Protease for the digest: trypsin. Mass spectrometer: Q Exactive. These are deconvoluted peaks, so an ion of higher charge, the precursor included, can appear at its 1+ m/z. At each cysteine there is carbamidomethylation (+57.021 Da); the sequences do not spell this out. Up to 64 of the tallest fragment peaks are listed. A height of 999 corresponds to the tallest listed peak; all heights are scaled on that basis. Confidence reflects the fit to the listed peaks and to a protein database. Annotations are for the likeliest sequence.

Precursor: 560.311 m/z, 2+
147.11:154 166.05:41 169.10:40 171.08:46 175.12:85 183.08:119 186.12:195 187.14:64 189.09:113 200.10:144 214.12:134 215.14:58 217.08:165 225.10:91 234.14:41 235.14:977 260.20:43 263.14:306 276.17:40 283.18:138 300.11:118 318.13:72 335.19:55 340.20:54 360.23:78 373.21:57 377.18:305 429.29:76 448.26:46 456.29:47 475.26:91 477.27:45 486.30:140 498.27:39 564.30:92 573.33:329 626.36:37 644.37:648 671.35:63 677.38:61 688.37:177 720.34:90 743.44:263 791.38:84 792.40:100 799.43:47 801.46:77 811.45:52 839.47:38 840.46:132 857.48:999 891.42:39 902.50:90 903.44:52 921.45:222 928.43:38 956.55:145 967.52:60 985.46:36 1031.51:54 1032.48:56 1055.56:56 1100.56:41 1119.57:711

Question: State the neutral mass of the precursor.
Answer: A neutral mass of 1118.607 Da follows from (m/z − 1.00728) × 2.

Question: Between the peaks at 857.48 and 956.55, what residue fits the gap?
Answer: Taking the difference yields 99.07, in agreement with valine (V), residue mass 99.07.

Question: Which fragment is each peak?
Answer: 147.11: y1, 186.12: int GK, 214.12: int VN, 235.14: a2, 263.14: b2, 283.18: int PGK, 340.20: int GPGK, 377.18: b3, 486.30: y5, 573.33: y6, 626.36: y7-H2O, 644.37: y7, 743.44: y8, 839.47: y9-H2O, 840.46: y9-NH3, 857.48: y9, 956.55: y10

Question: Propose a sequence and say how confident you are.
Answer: YVNVASGPGKK
Confidence: 0.99

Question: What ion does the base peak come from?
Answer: The ion y9 gives the peak at m/z 857.48; it corresponds to the last 9 residues (NVASGPGKK), charge 1+.